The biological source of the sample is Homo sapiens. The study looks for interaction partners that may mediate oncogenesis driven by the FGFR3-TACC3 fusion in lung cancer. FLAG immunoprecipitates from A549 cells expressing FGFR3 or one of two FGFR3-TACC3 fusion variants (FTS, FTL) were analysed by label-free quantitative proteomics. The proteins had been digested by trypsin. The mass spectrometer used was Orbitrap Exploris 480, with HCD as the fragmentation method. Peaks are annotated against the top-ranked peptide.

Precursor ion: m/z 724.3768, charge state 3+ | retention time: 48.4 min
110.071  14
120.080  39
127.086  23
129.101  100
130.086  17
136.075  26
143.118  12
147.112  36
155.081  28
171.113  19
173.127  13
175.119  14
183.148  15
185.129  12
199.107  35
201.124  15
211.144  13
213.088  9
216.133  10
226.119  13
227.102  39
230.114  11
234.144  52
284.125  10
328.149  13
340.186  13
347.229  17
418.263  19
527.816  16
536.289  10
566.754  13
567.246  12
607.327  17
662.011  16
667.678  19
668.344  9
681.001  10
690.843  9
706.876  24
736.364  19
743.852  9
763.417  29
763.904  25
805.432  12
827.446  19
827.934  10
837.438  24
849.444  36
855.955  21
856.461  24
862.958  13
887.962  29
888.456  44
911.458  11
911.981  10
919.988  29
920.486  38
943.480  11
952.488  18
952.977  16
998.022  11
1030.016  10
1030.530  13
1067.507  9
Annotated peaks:
| m/z | ion |
|---|---|
| 147.112 | y1 |
| 234.144 | y2 |
| 347.229 | y3 |
| 418.263 | y4 |
| 763.904 | y13(2+) |
| 837.438 | y14(2+) |
| 887.962 | y15(2+) |
| 952.488 | y16(2+) |
| 667.678 | y17(3+) |
| 171.113 | b2 |
| 129.101 | y1-H2O |
| 130.086 | y1-NH3 |
| 216.133 | y2-H2O |
| 201.124 | y4-NH3(2+) |
| 920.486 | y16-CH4SO(2+) |
| 943.480 | y16-H2O(2+) |
| 143.118 | a2 |
| 284.125 | internal GPE |
| 328.149 | internal PET |
| 120.080 | imm. F |
| 136.075 | imm. Y |
| 888.456 | y15(2+)+i |
Best hit: LGPETFLAM[Oxidation]DRFPYVALSK
Confidence: very strong
Monoisotopic mass: 2170.1133 Da; Protein match: Alkaline phosphatase, germ cell type (ALPG, P10696); Position in protein: 82-100; Species: Homo sapiens; Observed mass: 2170.109 Da; Order taken from the database: L1-G2, L7-V15